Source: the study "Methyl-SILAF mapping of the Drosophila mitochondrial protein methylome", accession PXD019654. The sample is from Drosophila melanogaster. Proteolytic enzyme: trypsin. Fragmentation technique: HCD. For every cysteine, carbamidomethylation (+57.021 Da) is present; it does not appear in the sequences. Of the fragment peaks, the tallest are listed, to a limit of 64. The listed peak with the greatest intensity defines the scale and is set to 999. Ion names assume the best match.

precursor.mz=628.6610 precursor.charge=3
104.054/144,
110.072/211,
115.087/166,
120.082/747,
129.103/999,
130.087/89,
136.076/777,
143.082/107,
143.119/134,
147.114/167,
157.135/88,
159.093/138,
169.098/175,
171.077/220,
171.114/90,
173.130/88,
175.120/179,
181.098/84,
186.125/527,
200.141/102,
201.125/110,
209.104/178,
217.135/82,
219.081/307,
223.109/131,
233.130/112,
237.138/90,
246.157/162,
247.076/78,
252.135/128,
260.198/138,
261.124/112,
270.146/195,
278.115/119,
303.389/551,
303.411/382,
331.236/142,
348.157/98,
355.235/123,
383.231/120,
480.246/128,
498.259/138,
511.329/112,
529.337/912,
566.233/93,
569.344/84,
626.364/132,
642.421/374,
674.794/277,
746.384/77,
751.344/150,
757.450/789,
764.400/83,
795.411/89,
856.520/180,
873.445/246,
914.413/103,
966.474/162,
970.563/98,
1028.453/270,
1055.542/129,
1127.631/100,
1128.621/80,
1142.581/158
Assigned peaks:
* 147.114 = y1 +K
* 260.198 = y2 +I
* 331.236 = y3 +A
* 529.337 = y5 +PT
* 642.421 = y6 +L
* 757.450 = y7 +D
* 856.520 = y8 +V
* 970.563 = y9 +N
* 186.125 = b2 +GK
* 751.344 = b7
* 914.413 = b8 +Y
* 1028.453 = b9 +N
* 129.103 = y1-H2O
* 130.087 = y1-NH3
* 511.329 = y5-H2O
* 169.098 = b2-NH3
* 252.135 = internal-PTA-H2O
* 270.146 = internal-PTA
* 348.157 = internal-PYS
* 383.231 = internal-LPTA
* 566.233 = internal-PYSMS
* 104.054 = immonium M
* 136.076 = immonium Y
Potential peptides:
* GKPYSMSYNVDLPTAIK, probability 99%
PTMs: none | Calculated monoisotopic mass: 1882.9499 Da | Precursor error: +6.0 ppm | Cleavages seen: 10 of 16 | Measured neutral mass: 1882.961 Da | Specificity: one end was not made by the enzyme | Stretches of unproven order: G1-K2, P3-S7, P13-T14